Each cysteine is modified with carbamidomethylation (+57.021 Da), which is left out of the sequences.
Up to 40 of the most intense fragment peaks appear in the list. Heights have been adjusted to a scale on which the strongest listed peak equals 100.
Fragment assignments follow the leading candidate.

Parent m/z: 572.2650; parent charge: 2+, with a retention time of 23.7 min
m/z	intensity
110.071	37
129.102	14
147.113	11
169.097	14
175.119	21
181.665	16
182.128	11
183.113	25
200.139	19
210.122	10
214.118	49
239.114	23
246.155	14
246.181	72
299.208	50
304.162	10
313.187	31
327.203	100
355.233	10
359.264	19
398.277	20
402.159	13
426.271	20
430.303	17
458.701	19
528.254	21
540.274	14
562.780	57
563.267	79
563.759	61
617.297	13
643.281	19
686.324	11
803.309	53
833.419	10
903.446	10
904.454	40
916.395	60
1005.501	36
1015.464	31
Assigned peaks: 110.071 = imm. H | 175.119 = y1 | 200.139 = a2 | 210.122 = b2-H2O | 304.162 = y2 | 402.159 = y6++ | 458.701 = y7++ | 528.254 = y4 | 643.281 = y5 | 803.309 = y6 | 916.395 = y7 | 1015.464 = y8
Proposed sequence: QVLCDSHER, 99%
PTMs: only the fixed ones; Monoisotopic mass: 1142.5139 Da; Explained intensity: 27%; Cleavages seen: 7 of 8; Protein: Possible lipoprotein LprO (lprO, O07423); Taxon: Mycobacterium tuberculosis; Order not shown by the fragments: S6-H7

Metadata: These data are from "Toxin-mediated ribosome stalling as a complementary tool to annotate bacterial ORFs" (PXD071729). Taxon: Mycobacterium tuberculosis H37Rv. Enzyme used for proteolysis: trypsin. The mass spectrometer was Orbitrap Eclipse.